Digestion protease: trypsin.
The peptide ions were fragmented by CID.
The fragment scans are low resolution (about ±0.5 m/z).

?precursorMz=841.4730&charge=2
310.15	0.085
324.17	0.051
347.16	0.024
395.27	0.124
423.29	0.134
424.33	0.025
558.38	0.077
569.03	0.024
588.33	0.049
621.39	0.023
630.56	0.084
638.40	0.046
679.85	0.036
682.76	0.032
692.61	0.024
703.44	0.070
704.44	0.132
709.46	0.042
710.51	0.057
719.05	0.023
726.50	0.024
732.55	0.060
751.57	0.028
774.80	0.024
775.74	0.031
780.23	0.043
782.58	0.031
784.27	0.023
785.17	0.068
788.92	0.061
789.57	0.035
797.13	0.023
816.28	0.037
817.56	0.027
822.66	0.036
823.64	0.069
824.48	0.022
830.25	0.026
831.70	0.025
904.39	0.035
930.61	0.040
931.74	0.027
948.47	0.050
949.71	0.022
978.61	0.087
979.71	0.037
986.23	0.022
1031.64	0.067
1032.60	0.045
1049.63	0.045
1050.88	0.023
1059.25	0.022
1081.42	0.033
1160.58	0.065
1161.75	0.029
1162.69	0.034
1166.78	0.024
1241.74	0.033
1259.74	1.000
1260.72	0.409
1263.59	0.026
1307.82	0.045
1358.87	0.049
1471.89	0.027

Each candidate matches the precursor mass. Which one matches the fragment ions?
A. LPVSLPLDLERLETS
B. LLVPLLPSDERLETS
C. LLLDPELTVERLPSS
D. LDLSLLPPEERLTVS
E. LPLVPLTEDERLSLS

E.

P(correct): 99%
Fragment assignments: 324.17 [b3] | 395.27 [a4] | 423.29 [b4] | 424.33 [b4 isotope] | 558.38 [y5-NH3] | 630.56 [y11++] | 704.44 [y6] | 948.47 [y8] | 978.61 [b9] | 979.71 [b9 isotope] | 1031.64 [y9-H2O] | 1049.63 [y9] | 1162.69 [y10] | 1241.74 [y11-H2O] | 1259.74 [y11] | 1260.72 [y11 isotope] | 1471.89 [y13]